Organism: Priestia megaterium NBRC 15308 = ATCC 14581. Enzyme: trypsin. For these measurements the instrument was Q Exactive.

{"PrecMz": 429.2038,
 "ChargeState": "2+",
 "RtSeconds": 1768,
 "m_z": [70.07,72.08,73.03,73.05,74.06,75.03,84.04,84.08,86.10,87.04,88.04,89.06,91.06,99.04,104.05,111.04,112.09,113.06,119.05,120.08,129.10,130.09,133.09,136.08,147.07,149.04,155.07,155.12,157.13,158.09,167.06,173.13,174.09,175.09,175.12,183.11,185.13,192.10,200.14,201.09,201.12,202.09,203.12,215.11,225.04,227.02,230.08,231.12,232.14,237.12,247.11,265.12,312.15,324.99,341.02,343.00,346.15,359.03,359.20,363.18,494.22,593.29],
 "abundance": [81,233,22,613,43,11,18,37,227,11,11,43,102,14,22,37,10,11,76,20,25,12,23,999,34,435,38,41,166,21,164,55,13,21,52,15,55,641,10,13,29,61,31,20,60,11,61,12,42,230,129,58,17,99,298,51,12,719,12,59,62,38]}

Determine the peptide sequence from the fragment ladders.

A precursor at m/z 429.2038 with charge 2+ means a neutral mass of 856.393 Da.

y series, C-terminal residue first, counted from water plus a proton (19.018):
y1 175.12: +156.10 = R
y2 232.14: +57.02 = G
y3 363.18: +131.04 = M
y4 494.22: +131.04 = M
y5 593.29: +99.07 = V
MH+ minus the last y ion: 264.11 = a mass that would fit T + Y

These singly charged ions give only part of the sequence: [264.11]VMMGR.

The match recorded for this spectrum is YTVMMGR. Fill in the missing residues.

YT accounts for the 264.11 gap (calc. 264.111).
Total: 856.394 Da calculated, 856.393 Da from the precursor.

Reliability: high
Assigned peaks:
y1: 175.12
y2: 232.14
y3: 363.18
y4: 494.22
y5: 593.29
b2: 265.12
y1-NH3: 158.09
y2-NH3: 215.11
y3-NH3: 346.15
b2-H2O: 247.11
a2: 237.12
immonium V: 72.08
immonium T: 74.06
immonium M: 104.05
immonium R-NH3: 112.09
immonium Y: 136.08